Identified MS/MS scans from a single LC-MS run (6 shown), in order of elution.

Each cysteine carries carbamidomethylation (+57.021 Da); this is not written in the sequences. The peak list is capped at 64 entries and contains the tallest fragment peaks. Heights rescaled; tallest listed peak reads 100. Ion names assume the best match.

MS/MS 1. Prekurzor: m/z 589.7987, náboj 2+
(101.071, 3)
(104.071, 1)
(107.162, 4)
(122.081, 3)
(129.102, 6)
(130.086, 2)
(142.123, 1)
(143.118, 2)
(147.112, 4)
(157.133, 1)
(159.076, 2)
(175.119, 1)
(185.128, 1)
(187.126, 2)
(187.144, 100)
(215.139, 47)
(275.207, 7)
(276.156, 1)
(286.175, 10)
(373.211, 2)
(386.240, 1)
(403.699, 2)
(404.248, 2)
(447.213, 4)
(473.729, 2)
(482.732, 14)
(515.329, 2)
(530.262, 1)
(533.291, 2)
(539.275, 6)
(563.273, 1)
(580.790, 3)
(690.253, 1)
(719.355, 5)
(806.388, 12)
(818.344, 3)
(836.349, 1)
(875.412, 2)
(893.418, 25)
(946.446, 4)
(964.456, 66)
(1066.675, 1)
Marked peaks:
- 147.112: y(1)+ +K
- 275.207: y(2)+ +K
- 404.248: y(3)+ +E
- 533.291: y(4)+ +E
- 719.355: y(6)+ +GE
- 806.388: y(7)+ +S
- 403.699: y(7)++
- 893.418: y(8)+ +S
- 447.213: y(8)++
- 964.456: y(9)+ +A
- 482.732: y(9)++
- 539.275: y(10)++ +L
- 215.139: b(2)+ +TL
- 286.175: b(3)+ +A
- 373.211: b(4)+ +S
- 129.102: y(1)-H2O+
- 130.086: y(1)-NH3+
- 386.240: y(3)-H2O+
- 875.412: y(8)-H2O+
- 946.446: y(9)-H2O+
- 473.729: y(9)-H2O++
- 187.144: a(2)+
- 580.790: parent-H2O++
- 157.133: int. LA-CO
- 159.076: int. AS
- 185.128: int. LA
ID: TLASSGEEEKK
ID confidence: 0.99
Other candidates: nothing close

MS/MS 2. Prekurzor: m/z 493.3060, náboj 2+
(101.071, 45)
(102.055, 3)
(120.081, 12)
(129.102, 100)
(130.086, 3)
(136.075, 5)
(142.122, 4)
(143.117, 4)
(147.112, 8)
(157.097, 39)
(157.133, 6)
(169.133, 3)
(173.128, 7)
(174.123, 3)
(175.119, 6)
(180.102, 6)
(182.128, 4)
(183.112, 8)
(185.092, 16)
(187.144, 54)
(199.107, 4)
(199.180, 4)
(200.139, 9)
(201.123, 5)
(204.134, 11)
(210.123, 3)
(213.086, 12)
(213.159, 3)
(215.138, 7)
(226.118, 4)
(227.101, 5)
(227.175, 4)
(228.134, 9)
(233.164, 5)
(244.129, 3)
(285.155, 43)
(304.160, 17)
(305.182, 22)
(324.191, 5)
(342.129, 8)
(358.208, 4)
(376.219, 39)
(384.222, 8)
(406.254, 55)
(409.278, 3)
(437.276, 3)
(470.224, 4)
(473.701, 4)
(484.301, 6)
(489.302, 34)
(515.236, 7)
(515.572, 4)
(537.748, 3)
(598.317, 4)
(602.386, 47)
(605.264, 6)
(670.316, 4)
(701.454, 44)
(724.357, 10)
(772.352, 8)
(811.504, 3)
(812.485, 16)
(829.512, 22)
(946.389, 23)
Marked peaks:
- 147.112: y(1)+ +K
- 204.134: y(2)+ +G
- 305.182: y(3)+ +T
- 376.219: y(4)+ +A
- 489.302: y(5)+ +I
- 602.386: y(6)+ +I
- 701.454: y(7)+ +V
- 829.512: y(8)+ +Q
- 157.097: b(2)+ +GV
- 285.155: b(3)+ +Q
- 384.222: b(4)+ +V
- 130.086: y(1)-NH3+
- 358.208: y(4)-H2O+
- 811.504: y(8)-H2O+
- 812.485: y(8)-NH3+
- 406.254: y(8)-H2O++
- 129.102: a(2)+
- 484.301: parent-H2O++
- 199.180: int. II-CO
- 200.139: int. VQ-CO
- 213.159: int. VI
- 227.175: int. II
- 228.134: int. VQ
- 101.071: immonium Q
ID: GVQVIIATGK
ID confidence: 0.99
Other candidates: nothing close

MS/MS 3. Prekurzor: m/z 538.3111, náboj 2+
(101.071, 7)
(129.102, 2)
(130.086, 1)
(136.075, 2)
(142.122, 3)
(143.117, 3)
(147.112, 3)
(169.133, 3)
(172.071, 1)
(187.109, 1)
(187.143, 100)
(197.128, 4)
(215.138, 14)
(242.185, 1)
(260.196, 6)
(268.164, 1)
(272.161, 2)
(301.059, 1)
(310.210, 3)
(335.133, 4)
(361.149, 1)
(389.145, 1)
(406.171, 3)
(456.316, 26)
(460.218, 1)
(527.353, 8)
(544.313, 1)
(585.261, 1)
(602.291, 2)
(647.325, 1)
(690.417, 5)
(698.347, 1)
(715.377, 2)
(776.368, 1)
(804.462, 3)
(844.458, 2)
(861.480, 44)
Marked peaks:
- 147.112: y(1)+ +K
- 260.196: y(2)+ +L
- 456.316: y(4)+ +PV
- 527.353: y(5)+ +A
- 690.417: y(6)+ +Y
- 804.462: y(7)+ +N
- 861.480: y(8)+ +G
- 215.138: b(2)+ +TI
- 272.161: b(3)+ +G
- 129.102: y(1)-H2O+
- 130.086: y(1)-NH3+
- 242.185: y(2)-H2O+
- 844.458: y(8)-NH3+
- 197.128: b(2)-H2O+
- 602.291: b(6)-H2O+
- 187.143: a(2)+
- 172.071: int. GN
- 268.164: int. APV
- 310.210: int. PVL
- 335.133: int. GNY
- 406.171: int. GNYA
- 136.075: immonium Y
ID: TIGNYAPVLK
ID confidence: 0.99
Other candidates: nothing close

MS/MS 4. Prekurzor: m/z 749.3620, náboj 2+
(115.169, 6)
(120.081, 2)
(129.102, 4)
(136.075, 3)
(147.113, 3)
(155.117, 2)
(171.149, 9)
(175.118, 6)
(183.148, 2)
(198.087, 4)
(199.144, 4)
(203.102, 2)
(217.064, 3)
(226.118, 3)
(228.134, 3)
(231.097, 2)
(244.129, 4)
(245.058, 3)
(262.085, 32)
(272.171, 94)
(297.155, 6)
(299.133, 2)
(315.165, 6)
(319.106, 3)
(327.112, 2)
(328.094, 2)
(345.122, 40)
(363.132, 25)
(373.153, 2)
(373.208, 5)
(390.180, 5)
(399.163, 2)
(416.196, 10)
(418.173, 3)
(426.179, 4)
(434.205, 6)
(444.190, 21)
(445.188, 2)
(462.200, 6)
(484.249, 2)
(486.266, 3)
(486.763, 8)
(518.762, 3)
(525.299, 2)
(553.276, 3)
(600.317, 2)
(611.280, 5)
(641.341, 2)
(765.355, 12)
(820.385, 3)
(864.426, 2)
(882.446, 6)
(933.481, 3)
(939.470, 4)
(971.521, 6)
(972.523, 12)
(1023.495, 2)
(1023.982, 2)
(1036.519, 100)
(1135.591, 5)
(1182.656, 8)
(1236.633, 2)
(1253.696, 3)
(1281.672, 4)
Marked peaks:
- 175.118: y(1)+ +R
- 272.171: y(2)+ +P
- 484.249: y(4)+ +PD
- 882.446: y(8)+
- 939.470: y(9)+ +G
- 1036.519: y(10)+ +P
- 518.762: y(10)++
- 1135.591: y(11)+ +V
- 1236.633: y(12)+ +T
- 262.085: b(2)+ +M[+15.9949]N
- 363.132: b(3)+ +T
- 462.200: b(4)+ +V
- 864.426: y(8)-H2O+
- 198.087: b(2)-CH4SO+
- 245.058: b(2)-NH3+
- 299.133: b(3)-CH4SO+
- 345.122: b(3)-H2O+
- 444.190: b(4)-H2O+
- 434.205: a(4)+
- 553.276: int. PGPPGF
- 611.280: int. PPGFPD
- 120.081: immonium F
ID: M[+15.9949]NTVPGPPGFPDPR
ID confidence: 0.99
Other candidates: nothing close
Further peaks fit a co-eluting peptide: DKAPLPPGSFIPEK, charge 2, m/z 748.41; its peaks: y(1)+ 147.113, b(2)+ 244.129, b(3)+ 315.165, y(3)+ 373.208, b(5)+ 525.299, y(9)+ 971.521

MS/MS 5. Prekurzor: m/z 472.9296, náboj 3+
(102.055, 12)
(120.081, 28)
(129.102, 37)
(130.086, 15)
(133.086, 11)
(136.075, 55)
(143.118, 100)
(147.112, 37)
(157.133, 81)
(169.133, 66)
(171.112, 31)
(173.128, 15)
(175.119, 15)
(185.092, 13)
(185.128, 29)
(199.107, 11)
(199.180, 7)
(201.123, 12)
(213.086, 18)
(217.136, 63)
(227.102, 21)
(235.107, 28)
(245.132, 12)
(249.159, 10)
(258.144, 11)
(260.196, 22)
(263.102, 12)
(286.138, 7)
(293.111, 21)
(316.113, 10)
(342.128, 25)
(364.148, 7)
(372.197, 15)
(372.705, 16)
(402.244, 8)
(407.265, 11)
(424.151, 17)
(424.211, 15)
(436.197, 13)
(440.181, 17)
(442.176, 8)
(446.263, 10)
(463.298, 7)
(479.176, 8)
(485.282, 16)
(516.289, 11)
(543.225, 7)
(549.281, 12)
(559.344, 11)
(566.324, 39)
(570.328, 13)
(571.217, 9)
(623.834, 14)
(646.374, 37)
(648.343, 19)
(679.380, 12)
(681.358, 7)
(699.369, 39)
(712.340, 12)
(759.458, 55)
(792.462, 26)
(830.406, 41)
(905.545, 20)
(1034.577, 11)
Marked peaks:
- 147.112: y(1)+ +K
- 679.380: y(5)+
- 792.462: y(6)+ +L
- 905.545: y(7)+ +L
- 1034.577: y(8)+ +E
- 566.324: y(9)++ +P
- 623.834: y(10)++ +D
- 171.112: b(2)+ +AV
- 286.138: b(3)+ +D
- 129.102: y(1)-H2O+
- 130.086: y(1)-NH3+
- 143.118: a(2)+
- 258.144: a(3)+
- 342.128: int. DPE
- 102.055: immonium E
- 120.081: immonium F
ID: AVDPELLEQFKK
ID confidence: 0.99
Other candidates: nothing close
Further peaks fit a co-eluting peptide: IMEYFIK, charge 2, m/z 472.25; its peaks: b(2)+ 245.132, y(2)+ 260.196, y(3)+ 407.265, y(4)+ 570.328, y(5)+ 699.369, y(6)+ 830.406

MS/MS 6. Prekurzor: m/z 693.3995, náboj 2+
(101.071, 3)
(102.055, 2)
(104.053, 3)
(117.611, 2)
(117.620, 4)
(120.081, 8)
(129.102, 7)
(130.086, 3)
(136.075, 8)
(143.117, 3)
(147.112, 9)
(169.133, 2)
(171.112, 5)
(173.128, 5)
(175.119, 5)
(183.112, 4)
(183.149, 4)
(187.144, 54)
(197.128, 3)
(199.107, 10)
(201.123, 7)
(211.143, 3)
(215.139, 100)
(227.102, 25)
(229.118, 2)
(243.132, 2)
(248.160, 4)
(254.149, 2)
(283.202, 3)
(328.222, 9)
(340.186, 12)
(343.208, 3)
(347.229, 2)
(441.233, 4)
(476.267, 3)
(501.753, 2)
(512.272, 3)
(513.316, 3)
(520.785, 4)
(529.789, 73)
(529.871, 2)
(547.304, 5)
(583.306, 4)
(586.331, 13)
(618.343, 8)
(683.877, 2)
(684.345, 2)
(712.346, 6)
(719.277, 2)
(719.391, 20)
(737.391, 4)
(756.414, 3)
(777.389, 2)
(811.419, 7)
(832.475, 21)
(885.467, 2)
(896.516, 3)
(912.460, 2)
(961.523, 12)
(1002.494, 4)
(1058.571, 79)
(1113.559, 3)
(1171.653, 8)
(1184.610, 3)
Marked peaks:
- 147.112: y(1)+ +K
- 248.160: y(2)+ +T
- 347.229: y(3)+ +V
- 476.267: y(4)+ +E
- 547.304: y(5)+ +A
- 618.343: y(6)+ +A
- 719.391: y(7)+ +T
- 832.475: y(8)+ +I
- 961.523: y(9)+ +E
- 1058.571: y(10)+ +P
- 529.789: y(10)++
- 1171.653: y(11)+ +L
- 586.331: y(11)++
- 215.139: b(2)+ +TL
- 328.222: b(3)+ +L
- 129.102: y(1)-H2O+
- 130.086: y(1)-NH3+
- 520.785: y(10)-H2O++
- 197.128: b(2)-H2O+
- 187.144: a(2)+
- 173.128: int. VT-CO
- 183.112: int. VT-H2O
- 183.149: int. LP-CO
- 199.107: int. PE-CO
- 201.123: int. VT
- 211.143: int. LP
- 227.102: int. PE
- 229.118: int. EV
- 243.132: int. EI
- 340.186: int. LPE
- 441.233: int. PEIT
- 512.272: int. PEITA
- 583.306: int. PEITAA
- 102.055: immonium E
ID: TLLPEITAAEVTK
ID confidence: 0.99
Other candidates: nothing close

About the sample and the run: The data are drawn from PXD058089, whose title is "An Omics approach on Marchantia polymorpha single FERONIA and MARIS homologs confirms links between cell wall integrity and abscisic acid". Organism of origin: Marchantia polymorpha. Experimental condition: run type: fraction series; material: thallus with rhizoids; pooled conditions: Tak-1, Tak-2, Mpfer-1, Mpmri-1; extract: strong cation exchange fractionation; fraction: SCX fraction 6. Enzyme used for proteolysis: trypsin. The instrument was Q Exactive Plus, and the fragmentation method was HCD.